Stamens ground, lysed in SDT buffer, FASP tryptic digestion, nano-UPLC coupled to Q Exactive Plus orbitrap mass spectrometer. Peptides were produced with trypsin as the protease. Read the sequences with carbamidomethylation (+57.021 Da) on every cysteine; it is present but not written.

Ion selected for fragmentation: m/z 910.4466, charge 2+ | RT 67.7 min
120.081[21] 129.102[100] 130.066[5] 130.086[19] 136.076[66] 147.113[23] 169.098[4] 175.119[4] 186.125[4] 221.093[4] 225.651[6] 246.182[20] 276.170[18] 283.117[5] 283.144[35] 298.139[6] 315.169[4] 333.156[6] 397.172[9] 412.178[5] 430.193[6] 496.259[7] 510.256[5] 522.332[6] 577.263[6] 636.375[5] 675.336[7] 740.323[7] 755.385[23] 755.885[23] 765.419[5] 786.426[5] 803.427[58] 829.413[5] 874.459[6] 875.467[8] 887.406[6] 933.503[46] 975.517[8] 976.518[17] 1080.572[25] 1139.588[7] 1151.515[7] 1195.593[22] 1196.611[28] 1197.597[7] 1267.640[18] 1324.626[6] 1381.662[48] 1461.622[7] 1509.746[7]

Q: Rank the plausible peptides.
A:
  YFKGEDFPAENYIVK, probability 99%

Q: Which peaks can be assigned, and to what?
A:
120.081,F immonium
129.102,y1-H2O
130.086,y1-NH3
136.076,Y immonium
147.113,y1
169.098,internal PA
186.125,internal KG
246.182,y2
276.170,internal FK
283.144,a2
298.139,internal PAE
430.193,internal KGED
496.259,b4
522.332,y4
636.375,y5
740.323,b6
755.385,y13++
755.885,y13++ isotope
765.419,y6
887.406,b7
933.503,y8
1080.572,y9
1195.593,y10
1324.626,y11
1381.662,y12
1461.622,b12
1509.746,y13

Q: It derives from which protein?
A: Formate dehydrogenase, mitochondrial (fdh, Q5NE18), residues 358 to 372.